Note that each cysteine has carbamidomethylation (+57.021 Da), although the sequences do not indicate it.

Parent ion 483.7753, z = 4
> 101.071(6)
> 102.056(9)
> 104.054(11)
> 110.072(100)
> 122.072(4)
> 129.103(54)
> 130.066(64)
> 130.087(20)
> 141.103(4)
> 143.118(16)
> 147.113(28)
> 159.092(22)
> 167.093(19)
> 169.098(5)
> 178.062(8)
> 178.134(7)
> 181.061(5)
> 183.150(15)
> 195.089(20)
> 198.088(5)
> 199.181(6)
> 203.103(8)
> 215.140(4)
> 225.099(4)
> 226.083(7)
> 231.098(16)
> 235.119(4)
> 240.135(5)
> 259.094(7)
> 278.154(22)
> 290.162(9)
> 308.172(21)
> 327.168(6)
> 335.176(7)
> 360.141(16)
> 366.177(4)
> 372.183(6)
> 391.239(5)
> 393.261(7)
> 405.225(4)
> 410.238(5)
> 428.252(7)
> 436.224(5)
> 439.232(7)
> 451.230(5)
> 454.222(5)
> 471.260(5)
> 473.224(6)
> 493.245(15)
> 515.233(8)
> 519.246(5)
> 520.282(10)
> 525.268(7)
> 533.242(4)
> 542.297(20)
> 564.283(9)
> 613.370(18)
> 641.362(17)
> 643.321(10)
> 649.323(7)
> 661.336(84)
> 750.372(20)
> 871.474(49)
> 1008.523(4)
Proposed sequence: GLKENVIIGHPIPAGTGMK, almost certain, 99%
Monoisotopic mass: 1931.0663 Da
Mass error: +3.0 ppm
Bonds covered: 11 of 18
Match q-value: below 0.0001
Observed mass: 1931.072 Da
Assignments: 102.056 [imm E], 104.054 [imm M], 110.072 [imm H], 129.103 [y1-H2O+], 130.087 [y1-NH3+], 141.103 [b3-H2O++], 143.118 [a2+], 147.113 [y1+], 167.093 [int GH-CO], 169.098 [int PA], 195.089 [int GH], 235.119 [int HP], 278.154 [y2+], 308.172 [int IGH], 327.168 [int PAGT], 335.176 [y3+], 405.225 [int IGHP], 410.238 [b4-H2O+], 428.252 [b4+], 436.224 [y4+], 471.260 [int KENV], 493.245 [y5+], 515.233 [int PAGTGM], 525.268 [b5-NH3+], 542.297 [b5+], 564.283 [y6+], 613.370 [a6+], 641.362 [b6+], 643.321 [y7-H2O+], 661.336 [y7+], 871.474 [y9+]
Looks chimeric with: QNATHKDWTVTEELMK/4 at m/z 483.49, with 391.239 [y3+], 520.282 [y4+], 649.323 [y5+], 750.372 [y6+]

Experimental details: Sample conditions: material: cell pellet. Digest: trypsin. Data acquired on Q Exactive.